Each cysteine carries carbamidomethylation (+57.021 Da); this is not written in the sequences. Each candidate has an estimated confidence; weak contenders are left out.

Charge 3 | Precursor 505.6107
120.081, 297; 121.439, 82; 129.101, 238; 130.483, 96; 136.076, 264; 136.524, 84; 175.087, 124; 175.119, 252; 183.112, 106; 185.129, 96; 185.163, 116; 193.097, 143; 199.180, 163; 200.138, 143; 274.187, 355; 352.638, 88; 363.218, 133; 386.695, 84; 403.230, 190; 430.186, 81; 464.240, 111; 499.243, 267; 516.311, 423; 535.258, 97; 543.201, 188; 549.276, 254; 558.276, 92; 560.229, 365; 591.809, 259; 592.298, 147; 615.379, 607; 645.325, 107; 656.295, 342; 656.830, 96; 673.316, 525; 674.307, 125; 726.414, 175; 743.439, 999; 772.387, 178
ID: DKSDNLVQVIEVR (0.99)
Formula: C64H111N19O23 | Precursor mass error: +0.2 ppm | Matched intensity: 57% | Bonds covered: 8 of 12 | Source protein: Exosome complex component CSL4 homolog (exos-1, Q9XXD2) | Protein positions: 48-60 | Taxon: Caenorhabditis elegans | Neutral mass: 1513.810 Da | Stretches of unproven order: D1-N5
Ions assigned: 743.439 -> y6, 615.379 -> y5, 673.316 -> b6, 516.311 -> y4, 560.229 -> b5, 274.187 -> y2, 656.295 -> b6-NH3, 175.119 -> y1, 403.230 -> y3, 543.201 -> b5-NH3, 772.387 -> b7, 726.414 -> y6-NH3, 363.218 -> y6-H2O++, 386.695 -> b7++

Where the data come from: The analysed material came from Caenorhabditis elegans. Sample details: material: embryos; treatment: heat stress (26 °C); extract: GFP-Trap immunoprecipitation. Protease used: trypsin. Spectra from Orbitrap Exploris 480, fragmentation method HCD.